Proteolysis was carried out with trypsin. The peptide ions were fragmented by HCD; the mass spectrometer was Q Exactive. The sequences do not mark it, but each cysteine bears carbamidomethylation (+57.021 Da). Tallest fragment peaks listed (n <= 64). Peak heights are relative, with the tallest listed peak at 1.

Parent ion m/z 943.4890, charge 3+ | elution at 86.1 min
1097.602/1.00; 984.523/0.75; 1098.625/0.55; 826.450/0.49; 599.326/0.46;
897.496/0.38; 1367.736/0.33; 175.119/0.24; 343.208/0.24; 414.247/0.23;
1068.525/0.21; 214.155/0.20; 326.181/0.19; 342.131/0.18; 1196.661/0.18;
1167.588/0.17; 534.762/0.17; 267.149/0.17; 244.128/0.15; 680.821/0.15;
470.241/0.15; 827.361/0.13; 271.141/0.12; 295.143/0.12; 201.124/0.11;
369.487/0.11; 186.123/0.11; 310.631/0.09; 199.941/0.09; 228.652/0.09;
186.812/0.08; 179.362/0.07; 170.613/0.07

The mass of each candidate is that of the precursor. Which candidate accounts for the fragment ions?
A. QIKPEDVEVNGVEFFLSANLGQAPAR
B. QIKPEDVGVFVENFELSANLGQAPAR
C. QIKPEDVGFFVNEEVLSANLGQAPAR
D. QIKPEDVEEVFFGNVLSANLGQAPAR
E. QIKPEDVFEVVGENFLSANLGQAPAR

D
Matches (b and y ions) = 9 for A, 8 for B, 9 for C, 14 for D and 8 for E.

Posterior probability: 0.99
Assignments: y1 (175.119) | internal LS (201.124) | a2 (214.155) | internal FF-CO (267.149) | internal GNV (271.141) | internal FF (295.143) | y3-NH3 (326.181) | internal PED (342.131) | y3 (343.208) | y4 (414.247) | b8^2 (470.241) | b9^2 (534.762) | y6 (599.326) | y8 (826.450) | y9 (897.496) | y10 (984.523) | b9 (1068.525) | y11 (1097.602) | b10 (1167.588) | y12 (1196.661) | y14 (1367.736)